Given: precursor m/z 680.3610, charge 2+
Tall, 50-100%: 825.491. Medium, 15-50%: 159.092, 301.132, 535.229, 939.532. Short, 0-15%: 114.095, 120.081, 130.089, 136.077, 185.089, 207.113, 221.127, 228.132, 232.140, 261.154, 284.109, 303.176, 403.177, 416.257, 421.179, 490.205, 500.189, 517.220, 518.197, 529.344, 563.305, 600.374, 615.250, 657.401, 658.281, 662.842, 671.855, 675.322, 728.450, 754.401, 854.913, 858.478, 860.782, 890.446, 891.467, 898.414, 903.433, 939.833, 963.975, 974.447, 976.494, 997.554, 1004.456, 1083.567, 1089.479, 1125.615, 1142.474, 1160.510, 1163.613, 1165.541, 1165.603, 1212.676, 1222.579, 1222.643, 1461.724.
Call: FSWNPAGAILAGR
Match probability: 99%
Mass error: -1.5 ppm
Share of listed intensity explained: 64%
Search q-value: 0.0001
Residues whose order the peaks leave open: F1-S2, G12-R13
Assignments: {"120.081": "Imm-F", "159.092": "Imm-W", "207.113": "a2+", "232.140": "y2+", "303.176": "y3+", "403.177": "b3-H2O+", "416.257": "y4+", "421.179": "b3+", "517.220": "b4-H2O+", "518.197": "b4-NH3+", "529.344": "y5+", "535.229": "b4+", "563.305": "y11++", "600.374": "y6+", "615.250": "b5-NH3+", "657.401": "y7+", "671.855": "prec-NH3++", "728.450": "y8+", "825.491": "y9+", "939.532": "y10+", "1125.615": "y11+"}

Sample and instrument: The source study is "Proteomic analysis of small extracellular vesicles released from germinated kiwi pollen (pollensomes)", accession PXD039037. Sample from Actinidia chinensis. Digestion of the proteins employed trypsin. Spectra from TripleTOF 6600.